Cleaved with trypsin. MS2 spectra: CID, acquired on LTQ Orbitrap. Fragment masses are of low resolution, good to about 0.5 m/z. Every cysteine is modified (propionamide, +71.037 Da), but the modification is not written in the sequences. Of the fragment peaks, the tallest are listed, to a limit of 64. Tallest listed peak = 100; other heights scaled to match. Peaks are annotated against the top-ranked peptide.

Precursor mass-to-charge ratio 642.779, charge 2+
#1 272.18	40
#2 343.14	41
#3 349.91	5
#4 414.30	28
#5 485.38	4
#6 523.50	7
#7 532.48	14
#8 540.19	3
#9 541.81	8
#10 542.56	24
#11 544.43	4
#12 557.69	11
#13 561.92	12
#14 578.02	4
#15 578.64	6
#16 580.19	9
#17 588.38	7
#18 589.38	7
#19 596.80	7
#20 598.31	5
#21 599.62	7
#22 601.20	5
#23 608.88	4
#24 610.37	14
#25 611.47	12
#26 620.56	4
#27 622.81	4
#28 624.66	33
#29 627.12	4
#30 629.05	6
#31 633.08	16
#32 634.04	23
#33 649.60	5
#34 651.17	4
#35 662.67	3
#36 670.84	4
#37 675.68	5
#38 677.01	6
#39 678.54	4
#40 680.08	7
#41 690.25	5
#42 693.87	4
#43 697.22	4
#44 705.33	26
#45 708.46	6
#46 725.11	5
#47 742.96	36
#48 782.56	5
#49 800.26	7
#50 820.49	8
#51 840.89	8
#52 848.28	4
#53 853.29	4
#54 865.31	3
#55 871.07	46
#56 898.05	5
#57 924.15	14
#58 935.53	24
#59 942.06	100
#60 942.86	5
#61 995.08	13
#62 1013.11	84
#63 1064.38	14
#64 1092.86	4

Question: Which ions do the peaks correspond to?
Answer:
y2 +PR: 272.18
y3 +A: 343.14
y4 +A: 414.30
y5 +A: 485.38
y7 +YG: 705.33
y8 +D: 820.49
y9 +D: 935.53
y10 +E: 1064.38
b5: 580.19
b6 +Y: 742.96
b7 +G: 800.26
b8 +A: 871.07
b9 +A: 942.06
b10 +A: 1013.11
b6-H2O: 725.11
b8-H2O: 853.29
b9-H2O: 924.15
p-H2O++: 634.04

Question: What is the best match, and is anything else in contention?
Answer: {"GYEDDYGAAAPR": "almost certain, 99%"}